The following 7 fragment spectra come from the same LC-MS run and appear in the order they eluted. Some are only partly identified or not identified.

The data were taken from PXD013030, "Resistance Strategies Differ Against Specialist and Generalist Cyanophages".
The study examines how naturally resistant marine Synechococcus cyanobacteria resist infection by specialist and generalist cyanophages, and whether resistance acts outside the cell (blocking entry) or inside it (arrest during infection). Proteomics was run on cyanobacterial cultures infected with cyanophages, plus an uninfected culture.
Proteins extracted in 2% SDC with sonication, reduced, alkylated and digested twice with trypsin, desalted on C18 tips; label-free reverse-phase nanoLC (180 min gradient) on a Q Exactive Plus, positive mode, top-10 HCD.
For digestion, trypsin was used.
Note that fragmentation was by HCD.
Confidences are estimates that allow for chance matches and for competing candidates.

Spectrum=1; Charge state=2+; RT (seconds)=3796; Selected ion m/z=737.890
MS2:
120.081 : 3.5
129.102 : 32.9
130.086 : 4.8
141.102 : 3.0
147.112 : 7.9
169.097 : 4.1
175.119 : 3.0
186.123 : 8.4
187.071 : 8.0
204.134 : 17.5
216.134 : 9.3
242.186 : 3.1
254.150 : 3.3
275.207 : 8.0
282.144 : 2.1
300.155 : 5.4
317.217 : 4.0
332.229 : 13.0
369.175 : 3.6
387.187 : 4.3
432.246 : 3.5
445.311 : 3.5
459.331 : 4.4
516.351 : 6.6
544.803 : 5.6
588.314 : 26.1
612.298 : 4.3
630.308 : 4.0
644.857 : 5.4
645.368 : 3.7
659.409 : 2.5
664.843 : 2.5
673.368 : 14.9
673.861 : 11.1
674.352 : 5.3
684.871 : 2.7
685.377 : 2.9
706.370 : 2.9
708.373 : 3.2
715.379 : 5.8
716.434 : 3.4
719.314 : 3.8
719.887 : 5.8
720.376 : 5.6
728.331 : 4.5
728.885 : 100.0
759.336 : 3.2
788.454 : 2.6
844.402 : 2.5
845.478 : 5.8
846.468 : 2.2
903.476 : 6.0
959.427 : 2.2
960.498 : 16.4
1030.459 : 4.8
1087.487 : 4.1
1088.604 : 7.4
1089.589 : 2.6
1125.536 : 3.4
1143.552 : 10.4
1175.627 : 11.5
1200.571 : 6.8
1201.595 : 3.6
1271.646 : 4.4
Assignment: no reliable match

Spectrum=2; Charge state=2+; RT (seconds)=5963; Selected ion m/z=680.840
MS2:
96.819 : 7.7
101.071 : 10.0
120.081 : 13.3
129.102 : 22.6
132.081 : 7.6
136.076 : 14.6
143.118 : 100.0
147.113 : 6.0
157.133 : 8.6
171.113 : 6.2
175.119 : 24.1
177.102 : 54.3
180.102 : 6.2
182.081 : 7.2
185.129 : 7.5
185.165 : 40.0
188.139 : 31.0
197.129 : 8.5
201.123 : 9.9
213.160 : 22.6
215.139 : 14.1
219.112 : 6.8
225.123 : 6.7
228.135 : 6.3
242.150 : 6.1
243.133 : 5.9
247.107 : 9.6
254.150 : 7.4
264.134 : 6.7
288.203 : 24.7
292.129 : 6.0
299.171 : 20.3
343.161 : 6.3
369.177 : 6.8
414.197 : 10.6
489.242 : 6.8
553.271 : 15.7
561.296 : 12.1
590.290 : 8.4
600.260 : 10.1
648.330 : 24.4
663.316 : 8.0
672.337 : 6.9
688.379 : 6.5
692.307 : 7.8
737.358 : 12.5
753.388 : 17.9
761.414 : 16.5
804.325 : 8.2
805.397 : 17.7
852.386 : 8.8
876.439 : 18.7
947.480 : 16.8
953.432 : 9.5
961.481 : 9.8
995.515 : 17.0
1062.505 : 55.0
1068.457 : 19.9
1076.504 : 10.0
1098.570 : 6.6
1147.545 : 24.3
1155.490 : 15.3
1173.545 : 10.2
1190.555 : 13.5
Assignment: [+57.0215]-LQDADLSGTDLR
Confidence in the match: 0.85
Molecular formula: C55H93N17O23
Calculated mass: 1359.6630 Da
Bonds covered: 9 of 11
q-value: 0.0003
Residues the ladder does not order: G8-D10
Fragment assignments: 175.119 = y(1)+, 288.203 = y(2)+, 561.296 = y(5)+, 648.330 = y(6)+, 761.414 = y(7)+, 876.439 = y(8)+, 947.480 = y(9)+, 1062.505 = y(10)+, 1190.555 = y(11)+, 171.113 = b(1)+, 299.171 = b(2)+, 414.197 = b(3)+, 600.260 = b(5)+, 1173.545 = y(11)-NH3+, 143.118 = a(1)+, 101.071 = imm. Q

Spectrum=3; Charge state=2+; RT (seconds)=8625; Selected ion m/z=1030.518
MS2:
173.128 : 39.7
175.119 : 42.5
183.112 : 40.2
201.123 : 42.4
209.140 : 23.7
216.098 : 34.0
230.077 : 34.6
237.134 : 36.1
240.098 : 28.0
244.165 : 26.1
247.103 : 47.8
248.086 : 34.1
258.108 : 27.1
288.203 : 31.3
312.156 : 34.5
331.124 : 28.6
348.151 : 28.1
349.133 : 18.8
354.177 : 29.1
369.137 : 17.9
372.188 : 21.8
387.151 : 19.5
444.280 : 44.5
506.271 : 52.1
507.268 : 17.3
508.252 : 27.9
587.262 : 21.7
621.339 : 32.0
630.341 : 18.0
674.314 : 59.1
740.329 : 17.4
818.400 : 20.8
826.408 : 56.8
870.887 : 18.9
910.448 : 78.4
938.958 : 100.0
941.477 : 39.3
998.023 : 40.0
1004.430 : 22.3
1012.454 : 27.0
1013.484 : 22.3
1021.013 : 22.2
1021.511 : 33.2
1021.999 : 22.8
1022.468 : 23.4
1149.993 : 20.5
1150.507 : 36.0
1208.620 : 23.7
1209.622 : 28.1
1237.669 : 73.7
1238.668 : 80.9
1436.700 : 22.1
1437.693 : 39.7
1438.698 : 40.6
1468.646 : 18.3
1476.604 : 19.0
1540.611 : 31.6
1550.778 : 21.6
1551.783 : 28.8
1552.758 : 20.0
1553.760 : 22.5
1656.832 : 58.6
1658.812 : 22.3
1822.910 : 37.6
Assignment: HVDGVIGNSSSGLTEVPSFR via the M+2 peak
Confidence in the match: 0.90
Molecular formula: C88H140N26O31
Calculated mass: 2057.0178 Da
Bonds covered: 5 of 19
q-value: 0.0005
Residues the ladder does not order: H1-V2, D3-V5, G7-V16, P17-F19
Fragment assignments: 175.119 = y(1)+, 506.271 = y(4)+, 1437.693 = y(14)+, 1550.778 = y(15)+, 237.134 = b(2)+, 508.252 = b(5)+, 621.339 = b(6)+, 1552.758 = b(16)+, 818.400 = y(7)-NH3+, 209.140 = a(2)+, 1438.698 = y(14)+ M+1, 1551.783 = y(15)+ M+1, 1553.760 = b(16)+ M+1

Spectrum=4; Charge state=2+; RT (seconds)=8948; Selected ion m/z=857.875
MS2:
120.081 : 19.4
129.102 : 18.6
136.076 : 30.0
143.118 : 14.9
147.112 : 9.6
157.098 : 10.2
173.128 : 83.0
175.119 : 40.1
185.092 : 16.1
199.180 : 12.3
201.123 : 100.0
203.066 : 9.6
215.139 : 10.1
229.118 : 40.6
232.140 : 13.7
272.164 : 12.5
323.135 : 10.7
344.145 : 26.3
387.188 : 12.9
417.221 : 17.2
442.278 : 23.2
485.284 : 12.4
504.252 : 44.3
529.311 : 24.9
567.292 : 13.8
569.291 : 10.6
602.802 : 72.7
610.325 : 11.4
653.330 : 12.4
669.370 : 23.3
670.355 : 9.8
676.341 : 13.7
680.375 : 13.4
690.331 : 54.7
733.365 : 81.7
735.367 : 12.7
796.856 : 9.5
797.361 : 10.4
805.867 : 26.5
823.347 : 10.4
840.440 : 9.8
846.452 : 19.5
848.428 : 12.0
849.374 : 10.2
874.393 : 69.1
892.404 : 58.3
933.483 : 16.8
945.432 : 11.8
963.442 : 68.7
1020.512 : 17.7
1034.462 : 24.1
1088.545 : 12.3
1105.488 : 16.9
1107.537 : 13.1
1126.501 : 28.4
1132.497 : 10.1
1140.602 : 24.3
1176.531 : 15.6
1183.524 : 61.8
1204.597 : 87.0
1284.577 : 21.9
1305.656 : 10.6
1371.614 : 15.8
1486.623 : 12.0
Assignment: DLDSTGYAW[+15.9949]WSGNAR
Confidence in the match: 0.90
Molecular formula: C75H103N21O26
Calculated mass: 1713.7383 Da
Bonds covered: 11 of 14
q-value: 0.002
Residues the ladder does not order: D1-L2, G12-A14
Fragment assignments: 175.119 = y(1)+, 417.221 = y(4)+, 504.252 = y(5)+, 690.331 = y(6)+, 892.404 = y(7)+, 963.442 = y(8)+, 1126.501 = y(9)+, 1183.524 = y(10)+, 1284.577 = y(11)+, 1371.614 = y(12)+, 1486.623 = y(13)+, 229.118 = b(2)+, 344.145 = b(3)+, 823.347 = b(8)+, 874.393 = y(7)-H2O+, 945.432 = y(8)-H2O+, 201.123 = a(2)+, 203.066 = DS internal, 136.076 = imm. Y

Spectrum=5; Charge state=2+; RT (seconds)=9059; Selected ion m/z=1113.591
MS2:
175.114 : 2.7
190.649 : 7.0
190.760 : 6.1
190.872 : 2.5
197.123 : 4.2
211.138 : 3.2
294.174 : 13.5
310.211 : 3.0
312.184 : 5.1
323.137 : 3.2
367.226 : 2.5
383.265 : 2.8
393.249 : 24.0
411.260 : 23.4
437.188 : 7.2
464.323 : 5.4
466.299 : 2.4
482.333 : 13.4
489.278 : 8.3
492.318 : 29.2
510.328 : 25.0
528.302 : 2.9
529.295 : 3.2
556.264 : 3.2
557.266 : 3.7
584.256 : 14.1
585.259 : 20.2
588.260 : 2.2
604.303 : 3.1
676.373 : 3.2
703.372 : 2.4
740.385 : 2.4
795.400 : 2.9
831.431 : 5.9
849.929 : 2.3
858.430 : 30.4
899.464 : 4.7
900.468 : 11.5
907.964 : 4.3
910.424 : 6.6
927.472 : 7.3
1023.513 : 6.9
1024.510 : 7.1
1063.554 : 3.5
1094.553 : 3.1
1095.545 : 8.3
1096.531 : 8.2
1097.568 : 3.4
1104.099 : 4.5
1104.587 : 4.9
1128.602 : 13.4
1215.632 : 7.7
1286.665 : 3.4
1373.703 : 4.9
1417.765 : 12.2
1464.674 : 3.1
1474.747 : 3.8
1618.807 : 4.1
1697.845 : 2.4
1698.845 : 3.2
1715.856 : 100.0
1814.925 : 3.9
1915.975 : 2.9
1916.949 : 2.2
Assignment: VPLTVPGSTSASPSIQVDSNLR via the M+1 peak
Confidence in the match: 0.99
Molecular formula: C95H161N27O34
Calculated mass: 2224.1699 Da
Bonds covered: 14 of 21
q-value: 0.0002
Residues the ladder does not order: P2-L3, G7-S8, P13-I15, S19-R22
Fragment assignments: 489.278 = y(4)+, 604.303 = y(5)+, 703.372 = y(6)+, 831.431 = y(7)+, 1128.602 = y(10)+, 1215.632 = y(11)+, 1286.665 = y(12)+, 1373.703 = y(13)+, 1474.747 = y(14)+, 1618.807 = y(16)+, 1715.856 = y(17)+, 858.430 = y(17)++, 1814.925 = y(18)+, 907.964 = y(18)++, 1915.975 = y(19)+, 1063.554 = y(21)++, 310.211 = b(3)+, 411.260 = b(4)+, 510.328 = b(5)+, 1697.845 = y(17)-H2O+, 1698.845 = y(17)-NH3+, 393.249 = b(4)-H2O+, 492.318 = b(5)-H2O+, 383.265 = a(4)+, 482.333 = a(5)+, 1104.099 = precursor-H2O++, 1104.587 = precursor-NH3++

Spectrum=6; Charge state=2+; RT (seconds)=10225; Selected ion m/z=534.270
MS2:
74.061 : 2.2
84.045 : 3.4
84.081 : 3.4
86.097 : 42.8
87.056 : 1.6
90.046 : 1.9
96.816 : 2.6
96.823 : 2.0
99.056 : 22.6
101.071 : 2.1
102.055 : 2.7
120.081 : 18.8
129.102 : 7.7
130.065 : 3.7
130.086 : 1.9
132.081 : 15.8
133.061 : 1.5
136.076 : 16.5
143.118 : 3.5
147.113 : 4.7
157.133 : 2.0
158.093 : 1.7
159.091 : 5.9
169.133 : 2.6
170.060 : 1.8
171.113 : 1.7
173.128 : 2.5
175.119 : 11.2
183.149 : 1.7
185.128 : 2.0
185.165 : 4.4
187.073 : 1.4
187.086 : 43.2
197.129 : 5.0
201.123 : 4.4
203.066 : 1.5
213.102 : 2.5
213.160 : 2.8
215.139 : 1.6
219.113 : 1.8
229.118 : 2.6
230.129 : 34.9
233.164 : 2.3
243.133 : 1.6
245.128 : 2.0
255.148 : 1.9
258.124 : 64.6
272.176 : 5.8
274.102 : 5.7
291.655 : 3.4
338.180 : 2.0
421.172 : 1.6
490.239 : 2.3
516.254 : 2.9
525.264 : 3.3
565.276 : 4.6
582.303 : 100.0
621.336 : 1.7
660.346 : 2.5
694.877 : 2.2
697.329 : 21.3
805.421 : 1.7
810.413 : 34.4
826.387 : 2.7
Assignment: AWIDPFYR
Confidence in the match: 0.95
Molecular formula: C53H70N12O12
Calculated mass: 1066.5236 Da
Bonds covered: 5 of 7
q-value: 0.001
Residues the ladder does not order: A1-W2, P5-F6
Fragment assignments: 175.119 = y(1)+, 338.180 = y(2)+, 582.303 = y(4)+, 291.655 = y(4)++, 697.329 = y(5)+, 810.413 = y(6)+, 258.124 = b(2)+, 158.093 = y(1)-NH3+, 490.239 = y(7)-NH3++, 565.276 = b(5)-H2O+, 230.129 = a(2)+, 525.264 = precursor-H2O++, 201.123 = ID-CO internal, 229.118 = ID internal, 245.128 = PF internal, 86.097 = imm. L/I, 120.081 = imm. F, 136.076 = imm. Y, 159.091 = imm. W

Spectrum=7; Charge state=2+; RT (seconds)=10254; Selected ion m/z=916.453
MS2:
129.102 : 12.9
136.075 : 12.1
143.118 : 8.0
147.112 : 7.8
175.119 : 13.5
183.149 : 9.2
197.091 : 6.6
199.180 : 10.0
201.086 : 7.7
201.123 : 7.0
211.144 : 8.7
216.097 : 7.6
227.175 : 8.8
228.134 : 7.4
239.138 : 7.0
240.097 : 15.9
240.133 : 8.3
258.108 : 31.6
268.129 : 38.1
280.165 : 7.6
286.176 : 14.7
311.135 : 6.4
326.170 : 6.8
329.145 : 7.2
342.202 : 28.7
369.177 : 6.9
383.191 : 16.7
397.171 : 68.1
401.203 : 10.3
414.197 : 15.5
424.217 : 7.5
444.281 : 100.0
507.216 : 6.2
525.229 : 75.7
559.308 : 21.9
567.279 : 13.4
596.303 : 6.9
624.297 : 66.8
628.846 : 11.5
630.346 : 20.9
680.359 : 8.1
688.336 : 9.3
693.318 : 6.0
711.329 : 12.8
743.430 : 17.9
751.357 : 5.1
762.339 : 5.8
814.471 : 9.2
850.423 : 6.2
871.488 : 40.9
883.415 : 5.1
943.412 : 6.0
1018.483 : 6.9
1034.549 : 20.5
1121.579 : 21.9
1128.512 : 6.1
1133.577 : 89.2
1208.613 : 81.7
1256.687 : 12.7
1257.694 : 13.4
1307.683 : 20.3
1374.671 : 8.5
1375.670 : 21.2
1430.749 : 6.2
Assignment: VN[-17.0265]AEQVSSYGALADPSLK
Confidence in the match: 0.70
Fragment assignments: 147.112 = y(1)+, 444.281 = y(4)+, 559.308 = y(5)+, 630.346 = y(6)+, 743.430 = y(7)+, 814.471 = y(8)+, 871.488 = y(9)+, 1034.549 = y(10)+, 1121.579 = y(11)+, 1208.613 = y(12)+, 1307.683 = y(13)+, 197.091 = b(2)+, 268.129 = b(3)+, 397.171 = b(4)+, 525.229 = b(5)+, 624.297 = b(6)+, 711.329 = b(7)+, 129.102 = y(1)-H2O+, 596.303 = y(12)-NH3++, 507.216 = b(5)-H2O+, 693.318 = b(7)-H2O+, 943.412 = b(9)-H2O+, 240.133 = a(3)+, 369.177 = a(4)+, 201.086 = AE internal, 201.123 = SL internal, 228.134 = QV internal, 240.097 = EQ-H2O internal, 258.108 = EQ internal, 311.135 = AEQ-H2O internal, 329.145 = AEQ internal, 136.075 = imm. Y